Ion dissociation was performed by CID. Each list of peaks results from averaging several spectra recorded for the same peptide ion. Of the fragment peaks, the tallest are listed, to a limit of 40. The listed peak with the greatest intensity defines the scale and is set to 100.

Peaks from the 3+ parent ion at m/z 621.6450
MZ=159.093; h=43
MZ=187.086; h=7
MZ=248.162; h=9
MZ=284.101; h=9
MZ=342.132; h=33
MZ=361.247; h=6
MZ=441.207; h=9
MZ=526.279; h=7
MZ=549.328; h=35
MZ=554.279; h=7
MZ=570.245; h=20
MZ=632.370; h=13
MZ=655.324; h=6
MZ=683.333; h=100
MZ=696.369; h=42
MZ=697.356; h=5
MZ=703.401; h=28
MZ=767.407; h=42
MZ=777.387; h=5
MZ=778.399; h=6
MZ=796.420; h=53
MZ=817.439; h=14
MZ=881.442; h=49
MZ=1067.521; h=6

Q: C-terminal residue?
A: Lysine, i.e. K.

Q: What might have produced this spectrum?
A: LPEDVEIWNAM(+15.99)STLTK (confident, 99%)

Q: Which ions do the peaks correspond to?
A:
  683.333 b6
  796.420 b7
  881.442 y8
  159.093 W immonium
  767.407 y7
  696.369 y6
  549.328 y5
  342.132 PED internal
  703.401 y7-64
  570.245 PEDVE internal
  817.439 y8-64
  632.370 y6-64
  248.162 y2
  441.207 y8(2+)
  554.279 b5
  655.324 y11(2+)
  1067.521 y9
  361.247 y3
  778.399 b7-18

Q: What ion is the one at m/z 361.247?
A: What appears at m/z 361.247 is y3, namely the last 3 residues (LTK), charge 1+.

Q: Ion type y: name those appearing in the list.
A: y2, y3, y5, y6, y7, y8, y9 and y11.

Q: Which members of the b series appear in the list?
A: b5, b6 and b7.

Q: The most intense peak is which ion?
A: The identity of the m/z 683.333 peak is b6: the first 6 residues (LPEDVE), charge 1+.